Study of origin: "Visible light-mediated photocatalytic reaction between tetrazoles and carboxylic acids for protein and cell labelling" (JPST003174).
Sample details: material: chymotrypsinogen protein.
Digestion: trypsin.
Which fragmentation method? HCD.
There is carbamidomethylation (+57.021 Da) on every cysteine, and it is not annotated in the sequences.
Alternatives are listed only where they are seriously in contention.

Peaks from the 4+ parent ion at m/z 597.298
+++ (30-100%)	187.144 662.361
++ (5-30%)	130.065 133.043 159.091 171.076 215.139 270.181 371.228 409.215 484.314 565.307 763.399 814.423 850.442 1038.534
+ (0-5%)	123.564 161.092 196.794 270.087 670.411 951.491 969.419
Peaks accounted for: 409.215 -> y3 +YAR | 565.307 -> y5 +GV | 662.361 -> y6 +P | 763.399 -> y7 +T | 850.442 -> y8 +S | 951.491 -> y9 +T | 1038.534 -> y10 +S | 215.139 -> b2 +TL | 371.228 -> b4 +VG | 484.314 -> b5 +I | 670.411 -> b7 +VS | 187.144 -> a2 | 270.181 -> LVG internal | 133.043 -> imm. C(cam) | 159.091 -> imm. W
Interpretation: TLVGIVSWGSSTCSTSTPGVYAR [99%]
Theoretical neutral mass: 2385.1635 Da; Bond coverage: 11 of 22; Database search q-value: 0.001; Residues whose order the peaks leave open: T1-L2, V3-G4, V6-S7, W8-C13, G19-V20, Y21-R23